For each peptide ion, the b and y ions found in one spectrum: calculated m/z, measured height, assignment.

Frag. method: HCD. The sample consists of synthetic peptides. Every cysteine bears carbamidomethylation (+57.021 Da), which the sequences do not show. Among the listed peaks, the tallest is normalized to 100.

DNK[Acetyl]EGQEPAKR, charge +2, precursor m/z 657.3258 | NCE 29
175.119[41] (y1), 400.183[86] (b3), 471.304[90] (y4), 529.225[31] (b4), 542.791[49] (y9++),
599.812[50] (y10++), 728.405[15] (y6), 785.426[100] (y7), 914.469[74] (y8)

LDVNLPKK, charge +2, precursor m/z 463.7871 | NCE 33
147.113[18] (y1), 229.118[42] (b2), 275.208[10] (y2), 300.197[1] (y5++), 328.187[4] (b3),
349.732[9] (y6++), 372.261[100] (y3), 407.245[6] (y7++), 442.230[7] (b4), 485.345[19] (y4),
555.314[3] (b5), 599.388[36] (y5), 698.456[52] (y6), 813.483[71] (y7)

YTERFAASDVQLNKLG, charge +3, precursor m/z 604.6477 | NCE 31
189.123[12] (y2), 265.118[14] (b2), 272.676[2] (y5++), 317.218[20] (y3), 336.706[6] (y6++),
349.169[2] (b5++), 384.687[7] (b6++), 386.240[4] (y7++), 420.206[10] (b7++), 431.261[31] (y4),
463.722[4] (b8++), 521.235[39] (b9++), 544.345[45] (y5), 550.262[6] (b4), 570.770[9] (b10++),
634.799[10] (b11++), 672.404[33] (y6), 691.341[6] (b12++), 697.330[6] (b5), 709.891[1] (y13++),
748.362[2] (b13++), 768.367[22] (b6), 771.472[7] (y7), 774.412[5] (y14++), 812.410[2] (b14++),
824.936[5] (y15++), 839.405[27] (b7), 868.952[2] (b15++), 886.499[4] (y8), 926.437[12] (b8),
973.531[3] (y9), 1041.464[100] (b9), 1044.568[1] (y10), 1140.532[23] (b10), 1268.591[11] (b11),
1381.675[4] (b12), 1495.718[3] (b13)

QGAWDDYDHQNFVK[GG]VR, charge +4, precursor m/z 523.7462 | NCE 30
175.119[9] (y1), 186.087[4] (b2), 257.124[5] (b3), 258.666[3] (y3++), 274.187[21] (y2),
308.200[3] (y4++), 381.735[2] (y5++), 443.204[1] (b4), 516.325[100] (y3), 544.707[2] (b9++),
550.594[1] (y12+++), 558.231[2] (b5), 571.315[7] (y8++), 608.736[3] (b10++), 612.620[1] (y13+++),
615.394[29] (y4), 628.828[8] (y9++), 665.758[14] (b11++), 710.360[9] (y10++), 739.292[1] (b12++),
762.462[4] (y5), 767.873[8] (y11++), 788.826[1] (b13++), 825.387[14] (y12++), 876.505[3] (y6),
918.427[1] (y13++), 1004.564[3] (y7)

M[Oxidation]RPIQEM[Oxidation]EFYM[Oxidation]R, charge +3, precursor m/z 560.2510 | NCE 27
175.119[18] (y1), 243.112[4] (y3++), 257.644[3] (b4++), 304.144[26] (b2), 316.647[8] (y4++),
321.673[36] (b5++), 322.154[19] (y2), 381.168[2] (y5++), 386.195[36] (b6++), 454.686[18] (y6++),
459.712[31] (b7++), 485.218[84] (y3), 514.281[100] (b4), 519.207[4] (y7++), 524.234[17] (b8++),
583.236[4] (y8++), 597.768[3] (b9++), 632.286[80] (y4), 642.339[73] (b5), 679.299[7] (b10++),
688.305[9] (y10++), 761.329[75] (y5), 771.382[48] (b6), 908.364[22] (y6), 918.417[8] (b7),
1037.407[24] (y7), 1047.460[8] (b8), 1165.465[2] (y8)

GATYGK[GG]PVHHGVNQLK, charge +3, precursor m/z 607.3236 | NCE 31
129.066[6] (b2), 147.113[14] (y1), 230.114[20] (b3), 398.227[8] (y7++), 466.757[9] (y8++),
564.817[44] (y10++), 658.388[15] (y6), 685.886[15] (y11++), 714.397[100] (y12++), 780.887[5] (b14++),
795.447[12] (y7), 795.929[50] (y13++), 846.452[15] (y14++), 1025.516[4] (b9), 1128.627[17] (y10)

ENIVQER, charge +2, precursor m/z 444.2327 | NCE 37
175.119[100] (y1), 244.093[19] (b2), 304.162[12] (y2), 432.220[49] (y3), 531.289[55] (y4),
644.373[16] (y5), 758.416[4] (y6)

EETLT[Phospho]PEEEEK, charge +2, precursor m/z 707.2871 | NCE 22
147.113[5] (y1), 259.092[16] (b2), 276.155[6] (y2), 360.140[11] (b3), 405.198[8] (y3),
473.224[6] (b4), 527.721[9] (y8++), 534.241[7] (y4), 578.245[45] (y9++), 642.766[2] (y10++),
654.238[2] (b5), 663.283[4] (y5), 760.336[100] (y6), 880.334[1] (b7), 941.350[70] (y7),
1009.376[2] (b8), 1054.434[18] (y8), 1155.482[24] (y9), 1267.461[2] (b10)

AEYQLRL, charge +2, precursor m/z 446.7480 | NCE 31
201.087[29] (b2), 288.203[11] (y2), 346.708[5] (y5++), 401.287[32] (y3), 529.346[42] (y4),
692.409[100] (y5), 821.452[11] (y6)

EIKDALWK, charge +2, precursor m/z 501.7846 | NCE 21
147.113[33] (y1), 243.134[17] (b2), 333.192[20] (y2), 371.229[2] (b3), 380.721[27] (y6++),
437.263[100] (y7++), 446.276[3] (y3), 486.256[10] (b4), 517.313[23] (y4), 632.340[28] (y5),
670.377[8] (b6), 760.435[53] (y6), 856.456[12] (b7)

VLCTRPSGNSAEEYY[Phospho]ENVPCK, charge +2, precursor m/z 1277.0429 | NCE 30
147.113[1] (y1), 307.143[10] (y2), 404.196[100] (y3), 503.265[5] (y4), 617.308[3] (y5),
630.339[9] (b5), 701.325[2] (b13++), 746.350[3] (y6), 782.857[1] (b14++), 814.424[2] (b7),
904.371[2] (b15++), 968.893[1] (b16++), 985.488[2] (b9), 989.380[2] (y7), 1025.914[2] (b17++),
1072.520[2] (b10), 1075.448[3] (b18++), 1143.557[2] (b11), 1152.443[2] (y8), 1170.967[1] (y19++),
1272.600[3] (b12), 1401.643[3] (b13), 1564.706[2] (b14)

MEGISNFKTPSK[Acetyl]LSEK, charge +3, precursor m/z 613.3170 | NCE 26
147.113[4] (y1), 261.090[17] (b2), 318.112[6] (b3), 363.187[1] (y3), 415.735[4] (y7++),
466.258[1] (y8++), 660.862[3] (y11++), 704.378[27] (y12++), 733.409[1] (y6), 760.920[4] (y13++),
789.430[100] (y14++), 830.462[14] (y7), 853.952[45] (y15++), 931.509[7] (y8), 1059.604[3] (y9)